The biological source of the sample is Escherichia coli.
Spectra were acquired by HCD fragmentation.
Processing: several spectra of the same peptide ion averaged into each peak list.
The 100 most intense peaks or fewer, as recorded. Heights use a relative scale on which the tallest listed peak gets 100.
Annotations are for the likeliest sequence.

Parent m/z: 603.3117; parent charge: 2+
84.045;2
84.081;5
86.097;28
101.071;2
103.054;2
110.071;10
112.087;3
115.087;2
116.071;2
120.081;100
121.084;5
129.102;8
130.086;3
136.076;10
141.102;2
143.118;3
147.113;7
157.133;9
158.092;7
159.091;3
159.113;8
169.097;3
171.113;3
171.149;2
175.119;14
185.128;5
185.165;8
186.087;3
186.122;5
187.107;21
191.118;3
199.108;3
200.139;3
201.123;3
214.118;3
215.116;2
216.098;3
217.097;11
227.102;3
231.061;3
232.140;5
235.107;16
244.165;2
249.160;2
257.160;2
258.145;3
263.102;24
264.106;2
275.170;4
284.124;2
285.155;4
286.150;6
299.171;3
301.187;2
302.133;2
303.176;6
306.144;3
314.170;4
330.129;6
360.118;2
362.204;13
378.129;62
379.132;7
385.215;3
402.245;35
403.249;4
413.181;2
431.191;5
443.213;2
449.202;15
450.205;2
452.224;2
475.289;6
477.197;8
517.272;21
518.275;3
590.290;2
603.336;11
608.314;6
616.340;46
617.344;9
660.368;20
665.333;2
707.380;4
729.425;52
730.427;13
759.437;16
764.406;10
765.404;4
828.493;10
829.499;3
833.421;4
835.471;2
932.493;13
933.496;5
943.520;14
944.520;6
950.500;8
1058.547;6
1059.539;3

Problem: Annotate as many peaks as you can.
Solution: [(86.097, "imm. L/I"), (112.087, "imm. R-NH3"), (120.081, "imm. F"), (121.084, "imm. F M+1"), (143.118, "int VA-CO"), (158.092, "y1-NH3+"), (171.113, "int VA"), (175.119, "y1+"), (215.116, "y2-NH3+"), (231.061, "int DD"), (232.140, "y2+"), (235.107, "a2+"), (263.102, "b2+"), (264.106, "b2+ M+1"), (286.150, "y3-NH3+"), (303.176, "y3+"), (314.170, "int VDV"), (330.129, "int DDV"), (360.118, "b3-H2O+"), (378.129, "b3+"), (379.132, "b3+ M+1"), (385.215, "y4-NH3+"), (402.245, "y4+"), (403.249, "y4+ M+1"), (443.213, "int DDVI"), (449.202, "a4+"), (450.205, "a4+ M+1"), (477.197, "b4+"), (517.272, "y5+"), (518.275, "y5+ M+1"), (616.340, "y6+"), (617.344, "y6+ M+1"), (729.425, "y7+"), (730.427, "y7+ M+1"), (828.493, "y8+"), (829.499, "y8+ M+1"), (943.520, "y9+"), (944.520, "y9+ M+1"), (1058.547, "y10+"), (1059.539, "y10+ M+1")]

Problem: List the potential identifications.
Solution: FDDVIVDVAGR (99%)

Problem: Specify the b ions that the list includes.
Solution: b2, b3 and b4.

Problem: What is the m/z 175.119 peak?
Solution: You are looking at y1+ at m/z 175.119, which corresponds to the last residue (R), charge 1+.

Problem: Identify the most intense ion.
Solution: m/z 120.081 is due to imm. F, that is, the immonium ion of phenylalanine.